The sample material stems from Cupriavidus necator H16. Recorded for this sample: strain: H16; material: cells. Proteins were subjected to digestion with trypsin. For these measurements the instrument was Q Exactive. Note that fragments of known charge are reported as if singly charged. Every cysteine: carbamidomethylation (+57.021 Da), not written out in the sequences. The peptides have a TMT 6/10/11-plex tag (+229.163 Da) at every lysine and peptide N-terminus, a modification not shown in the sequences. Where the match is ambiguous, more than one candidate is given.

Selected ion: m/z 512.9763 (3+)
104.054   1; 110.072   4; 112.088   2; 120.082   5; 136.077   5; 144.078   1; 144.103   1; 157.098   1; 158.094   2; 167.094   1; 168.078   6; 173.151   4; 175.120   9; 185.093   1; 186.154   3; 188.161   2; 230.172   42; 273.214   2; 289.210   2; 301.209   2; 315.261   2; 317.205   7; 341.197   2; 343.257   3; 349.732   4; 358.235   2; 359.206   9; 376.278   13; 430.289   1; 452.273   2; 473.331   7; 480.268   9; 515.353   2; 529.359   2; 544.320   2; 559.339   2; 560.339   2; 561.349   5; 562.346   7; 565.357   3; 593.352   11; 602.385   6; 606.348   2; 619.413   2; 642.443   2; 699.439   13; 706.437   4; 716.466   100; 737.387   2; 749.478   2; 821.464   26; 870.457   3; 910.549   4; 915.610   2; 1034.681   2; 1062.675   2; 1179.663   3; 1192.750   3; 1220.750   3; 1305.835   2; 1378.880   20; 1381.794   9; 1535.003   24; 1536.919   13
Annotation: y1+ +K at 376.278; y3+ +SR at 619.413; y4+ +P at 716.466; b1+ +S at 317.205; b2+ +Y at 480.268; b3+ +L at 593.352; b4+ +L at 706.437; b5+ +D at 821.464; y2-NH3+ at 515.353; y3-NH3+ at 602.385; y4-NH3+ at 699.439; y4-H2O++ at 349.732; a1+ at 289.210; a2+ at 452.273; a3+ at 565.357; parent+ at 1536.919; int PS-CO at 157.098; int PS at 185.093; int PSR at 341.197; immonium R-NH3 at 112.088; immonium Y at 136.077; tag ion at 230.172
Best hit: SYLLDPSRK (very high, 99%)
Chemical formula: C64[13C]8H119N15[15N]2O19
Precursor mass error: -0.4 ppm
Share of listed intensity explained: 61%
Backbone bonds with an ion: 7 of 8
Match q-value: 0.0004
Species: Cupriavidus necator
Precursor neutral mass: 1535.907 Da